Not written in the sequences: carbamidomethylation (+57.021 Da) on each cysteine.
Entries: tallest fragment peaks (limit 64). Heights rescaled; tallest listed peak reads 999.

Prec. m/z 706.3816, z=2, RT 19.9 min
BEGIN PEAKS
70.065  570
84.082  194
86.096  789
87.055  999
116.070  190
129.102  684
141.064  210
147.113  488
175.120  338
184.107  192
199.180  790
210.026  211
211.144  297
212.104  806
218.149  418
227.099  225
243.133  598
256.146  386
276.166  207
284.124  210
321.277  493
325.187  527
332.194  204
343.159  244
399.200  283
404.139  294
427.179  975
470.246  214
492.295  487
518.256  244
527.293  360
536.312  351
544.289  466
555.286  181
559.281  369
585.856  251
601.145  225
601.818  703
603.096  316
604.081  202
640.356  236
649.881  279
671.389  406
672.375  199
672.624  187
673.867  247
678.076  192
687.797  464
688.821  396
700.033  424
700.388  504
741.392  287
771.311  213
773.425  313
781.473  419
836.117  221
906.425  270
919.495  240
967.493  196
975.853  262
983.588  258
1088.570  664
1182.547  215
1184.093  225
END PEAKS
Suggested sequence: LPNPAFTPEINAK
Confidence: 99%
Elemental formula: C65H102N16O19
Calculated mass: 1410.7507 Da
Error: -1.5 ppm
Bonds covered: 9 of 12
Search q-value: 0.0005
Organism: Equus caballus
Precursor neutral mass: 1410.749 Da
Matched peaks: P immonium at 70.065, K-NH3 immonium at 84.082, L/I immonium at 86.096, N immonium at 87.055, y(1)-H2O at 129.102, y(1) at 147.113, b(2) at 211.144, y(2) at 218.149, b(3) at 325.187, y(3) at 332.194, y(10)^2 at 544.289, b(6) at 640.356, b(7) at 741.392, y(8) at 919.495, b(9) at 967.493

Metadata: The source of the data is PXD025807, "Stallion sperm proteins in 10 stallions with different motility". The origin of the sample is Equus caballus. Recorded for this sample: material: spermatozoa; method: reversed-phase UHPLC, positive ESI, Q-TOF, auto MS/MS, label-free. The protein sample was treated with trypsin for digestion. Fragment ions were generated by CID.